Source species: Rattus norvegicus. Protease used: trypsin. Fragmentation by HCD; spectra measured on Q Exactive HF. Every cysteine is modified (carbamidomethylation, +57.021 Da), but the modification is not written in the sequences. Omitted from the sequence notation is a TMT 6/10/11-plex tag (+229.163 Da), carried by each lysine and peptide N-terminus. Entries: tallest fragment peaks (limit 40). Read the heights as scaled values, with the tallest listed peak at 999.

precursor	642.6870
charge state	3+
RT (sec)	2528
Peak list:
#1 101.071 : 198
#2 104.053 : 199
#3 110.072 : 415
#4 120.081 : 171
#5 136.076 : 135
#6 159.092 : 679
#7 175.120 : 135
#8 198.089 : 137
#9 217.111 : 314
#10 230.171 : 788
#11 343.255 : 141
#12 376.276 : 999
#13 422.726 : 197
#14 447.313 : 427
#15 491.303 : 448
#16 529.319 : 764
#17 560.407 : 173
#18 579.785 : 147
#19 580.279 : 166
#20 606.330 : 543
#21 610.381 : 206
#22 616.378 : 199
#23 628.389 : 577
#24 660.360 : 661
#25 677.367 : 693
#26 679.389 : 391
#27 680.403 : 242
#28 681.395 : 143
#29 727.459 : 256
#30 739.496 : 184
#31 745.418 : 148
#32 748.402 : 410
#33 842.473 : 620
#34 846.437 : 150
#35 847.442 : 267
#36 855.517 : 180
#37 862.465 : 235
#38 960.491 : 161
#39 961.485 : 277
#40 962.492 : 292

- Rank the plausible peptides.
  AIDVSM[+15.9949]MAGGSTLAK [95%]

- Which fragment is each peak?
  376.276 y1, 230.171 cleaved tag, 529.319 b3, 628.389 b4, 606.330 y10(2+), 447.313 y2, 862.465 b6, 610.381 b4-18, 104.053 M immonium, 560.407 y3
Probable co-eluting peptide: LGEMWNNTAADDK [z=3] - 491.303 y2, 660.360 b4, 677.367 y4, 748.402 y5, 846.437 b5